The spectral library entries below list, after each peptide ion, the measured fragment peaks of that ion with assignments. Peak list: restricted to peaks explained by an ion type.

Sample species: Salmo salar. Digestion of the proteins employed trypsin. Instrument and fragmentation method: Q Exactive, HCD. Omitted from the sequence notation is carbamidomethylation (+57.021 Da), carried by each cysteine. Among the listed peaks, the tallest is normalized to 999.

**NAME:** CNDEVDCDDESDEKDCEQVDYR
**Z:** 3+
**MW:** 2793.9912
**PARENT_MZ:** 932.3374
133.04 : 466 = a(1)
175.12 : 155 = y(1)
217.08 : 52 = int ES
245.08 : 109 = int DE
258.05 : 214 = b(2)-17
275.08 : 311 = b(2)
276.07 : 83 = int DC
321.16 : 40 = y(2)-17
338.18 : 999 = y(2)
359.12 : 42 = int NDE
372.10 : 50 = b(3)-18
373.08 : 279 = b(3)-17
390.11 : 290 = b(3)
453.21 : 126 = y(3)
458.19 : 34 = int NDEV
491.16 : 47 = a(4)
501.14 : 41 = b(4)-18
502.12 : 139 = b(4)-17
519.15 : 212 = b(4)
552.28 : 40 = y(4)
606.77 : 43 = y(9)^2
618.22 : 48 = b(5)
680.34 : 91 = y(5)
772.32 : 46 = y(12)^2
836.84 : 37 = y(13)^2
885.86 : 32 = y(14)-17^2
894.35 : 68 = y(14)^2
951.86 : 49 = y(15)^2
969.41 : 88 = y(7)
1031.88 : 111 = y(16)^2
1084.44 : 157 = y(8)
1089.41 : 195 = y(17)^2
1138.93 : 99 = y(18)^2
1203.44 : 56 = y(19)^2
1212.52 : 73 = y(9)
1260.96 : 46 = y(20)^2
1341.56 : 43 = y(10)
Reliability: confident

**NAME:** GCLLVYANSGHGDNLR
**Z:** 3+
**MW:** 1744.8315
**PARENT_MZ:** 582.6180
110.07 : 128 = imm(H)
136.08 : 690 = imm(Y)
175.12 : 150 = y(1)
185.17 : 199 = int LV-28
190.06 : 127 = a(2)
199.18 : 251 = int LL-28
207.11 : 130 = int YA-28
213.16 : 174 = int LV
218.06 : 999 = b(2)
227.17 : 317 = int LL
235.11 : 350 = int YA
235.14 : 184 = int VY-28
263.14 : 154 = int VY
288.20 : 71 = y(2)
331.14 : 388 = b(3)
356.18 : 127 = y(6)^2
402.25 : 184 = y(3)
428.21 : 104 = y(8)^2
444.23 : 80 = b(4)
485.23 : 232 = y(9)^2
517.27 : 69 = y(4)
520.75 : 210 = y(10)^2
574.29 : 340 = y(5)
593.27 : 74 = y(11)-18^2
593.77 : 123 = y(11)-17^2
602.28 : 385 = y(11)^2
651.81 : 217 = y(12)^2
708.35 : 65 = y(13)^2
711.35 : 107 = y(6)
768.37 : 203 = y(7)
855.41 : 178 = y(8)
969.45 : 198 = y(9)
1017.48 : 184 = b(10)-18
1040.49 : 195 = y(10)
1203.55 : 63 = y(11)
Reliability: confident